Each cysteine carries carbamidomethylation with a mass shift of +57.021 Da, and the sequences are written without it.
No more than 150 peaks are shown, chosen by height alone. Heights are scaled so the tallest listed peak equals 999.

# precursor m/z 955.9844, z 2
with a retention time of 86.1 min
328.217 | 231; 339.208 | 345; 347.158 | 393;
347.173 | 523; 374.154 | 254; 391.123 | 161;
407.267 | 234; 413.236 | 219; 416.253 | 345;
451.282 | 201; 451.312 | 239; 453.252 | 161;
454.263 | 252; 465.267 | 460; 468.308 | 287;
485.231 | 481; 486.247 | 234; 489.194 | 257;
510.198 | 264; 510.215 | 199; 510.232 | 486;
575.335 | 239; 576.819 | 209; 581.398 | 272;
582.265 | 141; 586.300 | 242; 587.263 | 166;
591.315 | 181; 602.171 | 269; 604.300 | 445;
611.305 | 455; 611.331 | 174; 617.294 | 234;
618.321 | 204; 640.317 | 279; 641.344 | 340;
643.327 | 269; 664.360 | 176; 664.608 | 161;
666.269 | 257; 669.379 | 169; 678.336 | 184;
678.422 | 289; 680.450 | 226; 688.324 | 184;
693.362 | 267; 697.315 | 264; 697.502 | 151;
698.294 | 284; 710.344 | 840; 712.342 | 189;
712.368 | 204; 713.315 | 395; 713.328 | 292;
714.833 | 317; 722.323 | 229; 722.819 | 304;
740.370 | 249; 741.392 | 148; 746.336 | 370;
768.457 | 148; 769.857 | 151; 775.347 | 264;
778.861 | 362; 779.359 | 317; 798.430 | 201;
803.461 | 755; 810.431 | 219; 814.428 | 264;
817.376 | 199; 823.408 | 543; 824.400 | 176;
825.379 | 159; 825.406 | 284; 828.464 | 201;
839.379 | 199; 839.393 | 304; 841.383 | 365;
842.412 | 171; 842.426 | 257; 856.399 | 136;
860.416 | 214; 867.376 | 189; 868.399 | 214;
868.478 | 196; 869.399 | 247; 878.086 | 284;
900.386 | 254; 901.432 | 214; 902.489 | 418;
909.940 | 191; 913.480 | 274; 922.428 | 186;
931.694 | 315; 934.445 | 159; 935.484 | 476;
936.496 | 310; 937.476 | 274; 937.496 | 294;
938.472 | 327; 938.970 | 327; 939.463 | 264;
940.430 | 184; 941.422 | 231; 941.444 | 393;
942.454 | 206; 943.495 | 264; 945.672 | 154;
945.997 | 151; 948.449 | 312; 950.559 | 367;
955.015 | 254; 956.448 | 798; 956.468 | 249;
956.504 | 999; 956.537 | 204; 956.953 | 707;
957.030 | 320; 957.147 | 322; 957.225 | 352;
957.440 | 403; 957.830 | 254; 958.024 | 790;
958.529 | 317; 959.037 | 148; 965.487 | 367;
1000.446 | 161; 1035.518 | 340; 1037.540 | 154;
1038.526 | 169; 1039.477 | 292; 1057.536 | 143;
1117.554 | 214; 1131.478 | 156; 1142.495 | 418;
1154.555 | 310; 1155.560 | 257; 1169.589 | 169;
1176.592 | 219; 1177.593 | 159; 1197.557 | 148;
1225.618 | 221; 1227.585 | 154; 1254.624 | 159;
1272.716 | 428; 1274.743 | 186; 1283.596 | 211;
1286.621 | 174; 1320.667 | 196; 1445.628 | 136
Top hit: QLLLCETLTETVYGDR (very strong, 99%)
PTMs: only the fixed ones
Molecular formula: C82H135N21O29S
Theoretical neutral mass: 1909.9455 Da
Share of listed intensity explained: 15%
Cleavages seen: 9 of 15
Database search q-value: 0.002
Residues the ladder does not order: Q1-L3, T7-L8, T11-V12, G14-R16
Explained peaks: 347.173 is y3; 451.282 is b4-NH3; 468.308 is b4; 510.232 is y4; 611.331 is b5-NH3; 710.344 is y6; 713.315 is y12-H2O^2; 722.323 is y12^2; 722.819 is y12^2 iso1; 740.370 is b6-NH3; 769.857 is y13-H2O^2; 778.861 is y13^2; 779.359 is y13^2 iso1; 839.393 is y7; 922.428 is y8-H2O; 940.430 is y8; 1035.518 is y9-H2O; 1154.555 is y10; 1155.560 is y10 iso1; 1283.596 is y11

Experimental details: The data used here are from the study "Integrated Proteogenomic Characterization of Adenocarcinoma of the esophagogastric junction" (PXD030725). Species of origin: Homo sapiens. enzyme=trypsin. What were the spectra measured on? autoflex.